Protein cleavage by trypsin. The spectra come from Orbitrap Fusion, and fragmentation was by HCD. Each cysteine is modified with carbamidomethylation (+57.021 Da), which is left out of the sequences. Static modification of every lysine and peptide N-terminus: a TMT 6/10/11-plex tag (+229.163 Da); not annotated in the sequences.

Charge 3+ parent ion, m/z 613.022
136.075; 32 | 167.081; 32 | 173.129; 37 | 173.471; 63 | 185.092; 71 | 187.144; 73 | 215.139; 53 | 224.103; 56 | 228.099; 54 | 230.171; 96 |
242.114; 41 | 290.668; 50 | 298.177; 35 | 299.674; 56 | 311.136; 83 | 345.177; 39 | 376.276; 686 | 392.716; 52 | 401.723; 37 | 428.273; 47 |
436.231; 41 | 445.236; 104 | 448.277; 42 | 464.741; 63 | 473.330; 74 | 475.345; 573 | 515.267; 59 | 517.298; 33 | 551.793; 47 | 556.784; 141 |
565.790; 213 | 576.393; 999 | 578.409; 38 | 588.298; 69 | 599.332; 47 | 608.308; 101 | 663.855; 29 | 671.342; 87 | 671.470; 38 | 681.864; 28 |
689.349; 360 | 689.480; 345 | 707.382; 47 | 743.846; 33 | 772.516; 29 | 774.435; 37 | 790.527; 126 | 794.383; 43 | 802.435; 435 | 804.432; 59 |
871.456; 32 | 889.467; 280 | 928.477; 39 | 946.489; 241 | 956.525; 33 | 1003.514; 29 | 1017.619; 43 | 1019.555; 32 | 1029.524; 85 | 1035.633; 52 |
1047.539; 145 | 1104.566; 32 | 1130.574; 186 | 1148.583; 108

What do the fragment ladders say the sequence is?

The 3+ precursor ion, m/z 613.022, has neutral mass 1836.044 Da.

y ions read from the C-terminal end; the starting point is water plus a proton (19.018):
y1 376.276: +357.258 = K(+229.16)
y2 475.345: +99.069 = V
y3 576.393: +101.048 = T
y4 689.480: +113.087 = L/I
y5 790.527: +101.047 = T
y? 1035.633: +245.106 = an unassigned stretch
Mass difference, last y ion to MH+: 801.42 = an unassigned stretch

b series, read from the N-terminus, starting from a proton (1.007):
b2 428.273: +427.266 = perhaps P + T, after taking off the terminal +229.16 (order unknown)
b3 588.298: +160.025 = C(+57.02)
b4 689.349: +101.051 = T
b5 802.435: +113.086 = L/I
b6 889.467: +87.032 = S
b7 946.489: +57.022 = G
b8 1047.539: +101.050 = T
b9 1148.583: +101.044 = T

These steps get as far as [gap 427.266]CTLSGTTLTVK, leaving the gaps open. Any L could be I.

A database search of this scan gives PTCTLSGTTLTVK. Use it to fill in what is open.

Gap 427.266 -> [TMT6plex]-PT (427.263)
Its calculated mass is 1836.043 Da, and the precursor gives 1836.044.

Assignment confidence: confident, 99%
Interpreted peaks:
* 187.14 = int. TL-CO
* 215.14 = int. TL
* 230.17 = cleaved tag
* 376.28 = y1
* 428.27 = b2
* 475.35 = y2
* 576.39 = y3
* 588.30 = b3
* 671.34 = b4-H2O
* 671.47 = y4-H2O
* 689.35 = b4
* 689.48 = y4
* 772.52 = y5-H2O
* 774.44 = a5
* 790.53 = y5
* 802.44 = b5
* 871.46 = b6-H2O
* 889.47 = b6
* 928.48 = b7-H2O
* 946.49 = b7
* 1017.62 = y8-H2O
* 1029.52 = b8-H2O
* 1035.63 = y8
* 1047.54 = b8
* 1130.57 = b9-H2O
* 1148.58 = b9